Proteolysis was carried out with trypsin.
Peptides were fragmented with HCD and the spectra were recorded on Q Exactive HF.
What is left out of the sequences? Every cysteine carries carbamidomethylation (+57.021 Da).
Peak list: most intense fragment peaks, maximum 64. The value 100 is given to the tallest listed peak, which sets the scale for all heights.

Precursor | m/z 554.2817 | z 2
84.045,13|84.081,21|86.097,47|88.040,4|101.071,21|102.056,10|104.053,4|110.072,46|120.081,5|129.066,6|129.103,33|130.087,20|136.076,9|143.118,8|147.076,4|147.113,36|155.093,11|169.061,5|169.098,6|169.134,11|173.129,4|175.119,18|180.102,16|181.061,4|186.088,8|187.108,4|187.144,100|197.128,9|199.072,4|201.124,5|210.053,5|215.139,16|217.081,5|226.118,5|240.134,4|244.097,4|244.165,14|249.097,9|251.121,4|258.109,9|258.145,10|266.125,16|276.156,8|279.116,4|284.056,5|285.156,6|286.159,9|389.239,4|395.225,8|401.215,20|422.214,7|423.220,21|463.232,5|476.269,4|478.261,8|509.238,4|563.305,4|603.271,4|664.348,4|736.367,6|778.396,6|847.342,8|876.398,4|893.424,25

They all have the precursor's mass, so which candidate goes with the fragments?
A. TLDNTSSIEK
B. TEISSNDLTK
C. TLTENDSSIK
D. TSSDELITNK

Chosen: A (TLDNTSSIEK).

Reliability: 99%
Marked peaks:
* 187.144 = a2
* 86.097 = L/I immonium
* 147.113 = y1
* 129.103 = y1-H2O
* 893.424 = y8
* 84.081 = K-NH3 immonium
* 130.087 = y1-NH3
* 215.139 = b2
* 84.045 = E-H2O immonium
* 102.056 = E immonium
* 258.145 = y2-H2O
* 197.128 = b2-H2O
* 276.156 = y2
* 778.396 = y7
* 563.305 = y5
* 88.040 = D immonium
* 476.269 = y4
* 664.348 = y6
* 876.398 = y8-NH3
* 389.239 = y3